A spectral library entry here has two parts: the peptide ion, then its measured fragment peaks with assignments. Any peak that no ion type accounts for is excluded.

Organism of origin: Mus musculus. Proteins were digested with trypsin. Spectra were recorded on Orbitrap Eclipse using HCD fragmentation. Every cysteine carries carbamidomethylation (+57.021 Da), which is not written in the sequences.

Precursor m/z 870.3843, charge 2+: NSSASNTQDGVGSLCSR
159.0763/90 = int. SA; 174.0868/116 = a2; 175.1183/135 = y1; 185.0555/78 = b2-NH3; 202.0819/339 = b2
216.0981/85 = int. NT; 262.1513/129 = y2; 271.1034/223 = b3-H2O; 289.1136/69 = b3; 303.1292/73 = int. SNT
342.1405/160 = b4-H2O; 405.1552/85 = y3-NH3; 422.1822/238 = y3; 535.2668/132 = y4; 622.2979/205 = y5
679.3193/923 = y6; 778.3876/155 = y7; 813.3685/61 = y16++; 835.4099/999 = y8; 950.4360/480 = y9
1060.4862/67 = y10-H2O; 1061.4741/135 = y10-NH3; 1078.4961/353 = y10; 1161.5350/73 = y11-H2O; 1179.5430/334 = y11
1276.5653/69 = y12-NH3; 1293.5901/151 = y12; 1363.5928/68 = y13-NH3; 1380.6189/332 = y13; 1451.6611/108 = y14
Posterior probability: 99%

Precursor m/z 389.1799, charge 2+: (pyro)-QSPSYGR
84.0440/193 = a1; 101.0705/123 = imm(Q); 112.0865/58 = imm(R-NH3); 136.0752/223 = imm(Y); 157.0966/155 = int. SP-CO
158.0918/85 = y1-NH3; 167.0807/73 = int. SP-H2O; 171.0759/164 = a2; 175.1184/294 = y1; 181.0596/38 = b2-H2O
185.0917/94 = int. SP; 199.0714/63 = b2; 215.1131/72 = y2-NH3; 232.1398/307 = y2; 290.1475/354 = y5++
378.1754/47 = y3-NH3; 395.2036/331 = y3; 464.2270/68 = y4-H2O; 482.2357/999 = y4; 579.2891/208 = y5
Posterior probability: 99%

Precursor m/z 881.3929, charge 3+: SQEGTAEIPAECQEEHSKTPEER
175.1184/477 = y1; 199.0711/181 = b2-NH3; 216.0975/937 = b2; 298.1399/202 = int. PAE; 304.1613/527 = y2
345.1407/206 = b3; 359.1553/281 = int. EGTA; 530.2570/866 = y4; 631.3043/499 = y5; 759.3979/224 = y6
828.4162/196 = y7-H2O; 846.4326/478 = y7; 905.3943/435 = y15-NH3++; 913.9004/999 = y15++; 983.4872/427 = y8
1112.5267/207 = y9; 1241.5697/142 = y10; 1242.5692/149 = y10 isotope
Posterior probability: 99%